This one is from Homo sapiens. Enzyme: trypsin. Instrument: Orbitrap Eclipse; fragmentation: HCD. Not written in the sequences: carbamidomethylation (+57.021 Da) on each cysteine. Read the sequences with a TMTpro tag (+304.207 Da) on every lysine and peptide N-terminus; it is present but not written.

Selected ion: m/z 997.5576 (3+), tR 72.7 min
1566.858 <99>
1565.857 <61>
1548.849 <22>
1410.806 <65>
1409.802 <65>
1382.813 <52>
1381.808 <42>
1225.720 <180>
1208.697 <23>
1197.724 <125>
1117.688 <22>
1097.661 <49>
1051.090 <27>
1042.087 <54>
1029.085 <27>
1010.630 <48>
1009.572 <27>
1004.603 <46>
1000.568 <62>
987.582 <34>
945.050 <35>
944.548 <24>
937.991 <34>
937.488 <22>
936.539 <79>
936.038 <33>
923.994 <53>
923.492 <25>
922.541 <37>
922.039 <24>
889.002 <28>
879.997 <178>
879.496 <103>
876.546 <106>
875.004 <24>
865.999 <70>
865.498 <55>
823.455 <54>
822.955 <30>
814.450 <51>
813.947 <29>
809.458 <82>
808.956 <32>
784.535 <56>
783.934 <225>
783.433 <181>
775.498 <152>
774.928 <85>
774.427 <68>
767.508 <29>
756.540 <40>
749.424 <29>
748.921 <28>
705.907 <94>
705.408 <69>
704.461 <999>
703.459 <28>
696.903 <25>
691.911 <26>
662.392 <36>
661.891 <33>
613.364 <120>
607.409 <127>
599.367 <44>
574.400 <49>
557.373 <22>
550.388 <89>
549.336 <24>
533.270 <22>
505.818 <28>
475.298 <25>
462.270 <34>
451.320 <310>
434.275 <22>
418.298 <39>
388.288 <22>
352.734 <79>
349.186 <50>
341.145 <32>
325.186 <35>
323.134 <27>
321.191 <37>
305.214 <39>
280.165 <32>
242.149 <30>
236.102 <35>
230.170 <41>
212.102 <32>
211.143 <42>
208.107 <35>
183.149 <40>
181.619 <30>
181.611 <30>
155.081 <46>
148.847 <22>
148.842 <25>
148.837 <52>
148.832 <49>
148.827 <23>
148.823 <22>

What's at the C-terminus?
It is lysine (K).

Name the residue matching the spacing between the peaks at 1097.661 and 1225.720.
Taking the difference yields 128.059, in agreement with glutamine (Q), residue mass 128.059.

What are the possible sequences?
LRPLPESQPSSS[Phospho]PLLQTAPGVK
Confidence in the match: almost certain, 98%
Other contenders: none

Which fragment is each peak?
{"155.081": "internal PG", "183.149": "internal PL-CO", "211.143": "internal PL", "242.149": "internal LQ", "305.214": "whole tag", "325.186": "internal APGV", "352.734": "y4²⁺", "418.298": "b1", "451.320": "y1", "505.818": "b6²⁺", "549.336": "b7²⁺", "550.388": "y2", "557.373": "b2-NH3", "574.400": "b2", "607.409": "y3", "613.364": "b8²⁺", "661.891": "b9²⁺", "662.392": "b9²⁺ M+1", "704.461": "y4", "705.408": "b10²⁺", "705.907": "b10²⁺ M+1", "748.921": "b11²⁺", "749.424": "b11²⁺ M+1", "756.540": "a4", "767.508": "b4-NH3", "775.498": "y5", "783.433": "b12-H3PO4²⁺", "783.934": "b12-H3PO4²⁺ M+1", "784.535": "b4", "876.546": "y6", "937.488": "b14²⁺", "937.991": "b14²⁺ M+1", "945.050": "b15-H3PO4²⁺", "987.582": "y7-NH3", "1004.603": "y7", "1010.630": "b6", "1097.661": "b7", "1117.688": "y8", "1197.724": "a8", "1208.697": "b8-NH3", "1225.720": "b8", "1381.808": "a10", "1382.813": "a10 M+1", "1409.802": "b10", "1410.806": "b10 M+1", "1565.857": "b12-H3PO4", "1566.858": "b12-H3PO4 M+1"}

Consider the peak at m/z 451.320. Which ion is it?
The peak at m/z 451.320 belongs to y1, i.e. the last residue (K), charge 1+.

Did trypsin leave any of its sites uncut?
The peptide contains none.

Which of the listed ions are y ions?
y1, y2, y3, y4, y5, y6, y7 and y8.

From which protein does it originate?
Nuclear receptor corepressor 2 (NCOR2, Q9Y618), residues 2103 to 2124.